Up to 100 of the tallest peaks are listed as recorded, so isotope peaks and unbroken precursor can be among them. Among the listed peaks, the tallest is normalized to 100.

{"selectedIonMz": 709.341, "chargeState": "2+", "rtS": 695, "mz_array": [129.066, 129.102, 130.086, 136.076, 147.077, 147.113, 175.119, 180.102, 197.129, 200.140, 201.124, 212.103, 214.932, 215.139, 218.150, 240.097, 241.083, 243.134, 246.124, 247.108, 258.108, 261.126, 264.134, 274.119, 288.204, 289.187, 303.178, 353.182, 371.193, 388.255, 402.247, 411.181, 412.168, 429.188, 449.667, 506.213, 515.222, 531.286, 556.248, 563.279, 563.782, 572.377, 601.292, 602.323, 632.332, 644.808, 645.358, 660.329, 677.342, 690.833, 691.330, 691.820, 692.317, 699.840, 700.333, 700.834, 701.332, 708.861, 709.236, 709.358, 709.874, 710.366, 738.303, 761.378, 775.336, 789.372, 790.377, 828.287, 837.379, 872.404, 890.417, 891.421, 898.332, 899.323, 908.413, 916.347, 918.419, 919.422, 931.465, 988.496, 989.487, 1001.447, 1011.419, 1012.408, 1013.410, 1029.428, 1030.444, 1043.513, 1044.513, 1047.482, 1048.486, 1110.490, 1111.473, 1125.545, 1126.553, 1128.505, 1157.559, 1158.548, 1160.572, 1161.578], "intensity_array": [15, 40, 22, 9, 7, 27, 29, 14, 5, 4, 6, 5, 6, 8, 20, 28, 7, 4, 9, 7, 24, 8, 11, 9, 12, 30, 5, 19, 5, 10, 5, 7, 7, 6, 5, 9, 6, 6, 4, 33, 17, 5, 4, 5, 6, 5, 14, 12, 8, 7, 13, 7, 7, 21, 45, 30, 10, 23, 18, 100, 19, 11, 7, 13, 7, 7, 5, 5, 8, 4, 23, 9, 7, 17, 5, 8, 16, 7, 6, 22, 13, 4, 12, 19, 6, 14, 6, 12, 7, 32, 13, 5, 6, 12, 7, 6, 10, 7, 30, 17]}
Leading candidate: IM(ox)NPTQDAVEQR
Estimated probability: 90%
Chemical formula: C57H96N18O22S; Calculated monoisotopic mass: 1416.6667 Da; Cleavages seen: 6 of 11; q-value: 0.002; Observed mass: 1416.667 Da; Residues the ladder does not order: I1-M2, P4-D7, V9-E10
Peak assignments: y1 at 175.119; y2 at 303.178; y4 at 531.286; y5 at 602.323; y9 at 1043.513; y10 at 1157.559; b2 at 261.126; b2-CH4SO at 197.129; b5-NH3 at 556.248; parent-CH4SO(2+) at 677.342; parent-H2O(2+) at 700.333; parent-H2O(2+) M+1 at 700.834; parent-H2O(2+) M+2 at 701.332; y9 M+1 at 1044.513

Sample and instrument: Proteins were cut into peptides with trypsin. Tandem mass spectra were obtained on Q Exactive HF by means of HCD fragmentation.